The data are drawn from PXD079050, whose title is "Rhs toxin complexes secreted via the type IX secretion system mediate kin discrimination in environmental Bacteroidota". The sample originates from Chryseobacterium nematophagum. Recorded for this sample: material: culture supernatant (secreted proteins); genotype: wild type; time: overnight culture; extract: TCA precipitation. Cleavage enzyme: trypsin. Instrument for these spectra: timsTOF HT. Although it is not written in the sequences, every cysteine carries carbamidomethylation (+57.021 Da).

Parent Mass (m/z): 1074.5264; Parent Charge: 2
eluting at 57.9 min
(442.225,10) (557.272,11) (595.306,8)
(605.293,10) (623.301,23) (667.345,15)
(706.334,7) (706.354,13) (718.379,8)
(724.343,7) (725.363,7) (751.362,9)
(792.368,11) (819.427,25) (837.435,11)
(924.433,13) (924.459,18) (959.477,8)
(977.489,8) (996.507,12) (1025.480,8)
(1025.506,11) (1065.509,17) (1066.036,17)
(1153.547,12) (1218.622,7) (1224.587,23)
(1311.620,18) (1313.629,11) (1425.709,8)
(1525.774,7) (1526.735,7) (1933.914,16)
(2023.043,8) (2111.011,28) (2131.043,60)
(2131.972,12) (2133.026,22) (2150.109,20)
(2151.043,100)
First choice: LTSGTYTLSAQTEQGFQSTK [fairly confident, 90%]
Modified residues: none
Explained intensity: 40%
Bond coverage: 9 of 19
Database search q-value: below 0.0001
Measured neutral mass: 2147.038 Da
Residues whose order the peaks leave open: L1-T2, S3-Y6, E13-Q14, G15-K20
Fragment matches:
442.225  b5-H2O
595.306  a6
605.293  b6-H2O
623.301  b6
667.345  y6
706.334  b7-H2O
724.343  b7
819.427  b8-H2O
837.435  b8
924.433  y8
924.459  b9
977.489  b10-H2O
1025.480  y9
1065.509  precursor-H2O++
1153.547  y10
1224.587  b12
1311.620  y12
1525.774  y14
1933.914  y18